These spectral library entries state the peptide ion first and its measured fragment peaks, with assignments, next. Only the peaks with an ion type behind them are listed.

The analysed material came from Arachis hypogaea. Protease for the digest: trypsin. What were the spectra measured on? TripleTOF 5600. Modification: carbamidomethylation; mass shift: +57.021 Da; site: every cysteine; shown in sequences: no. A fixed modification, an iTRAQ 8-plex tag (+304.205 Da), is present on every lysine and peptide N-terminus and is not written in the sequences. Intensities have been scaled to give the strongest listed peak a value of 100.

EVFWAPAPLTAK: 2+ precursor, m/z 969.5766
434.247 = 100 <b1>
451.327 = 31 <y1>
522.355 = 45 <y2>
533.324 = 47 <b2>
623.409 = 15 <y3>
652.406 = 27 <a3>
680.389 = 92 <b3>
833.542 = 28 <y5>
838.478 = 29 <a4>
866.476 = 45 <b4>
937.498 = 87 <b5>
1001.631 = 48 <y7>
1072.676 = 29 <y8>
1105.600 = 21 <b7>
1258.755 = 37 <y9>
Chance of being right: 99%

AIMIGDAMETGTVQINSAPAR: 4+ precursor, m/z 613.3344
104.053 = 22 <imm M>
175.117 = 35 <y1>
305.214 = 22 <intact tag>
343.216 = 20 <y3>
376.255 = 100 <b1>
414.247 = 30 <y4>
489.331 = 86 <b2>
501.284 = 22 <y5>
615.327 = 91 <y6>
620.381 = 46 <b3>
728.406 = 39 <y7>
733.462 = 34 <b4>
856.476 = 42 <y8>
905.516 = 35 <b6>
955.518 = 27 <y9>
976.529 = 36 <b7>
Chance of being right: 99%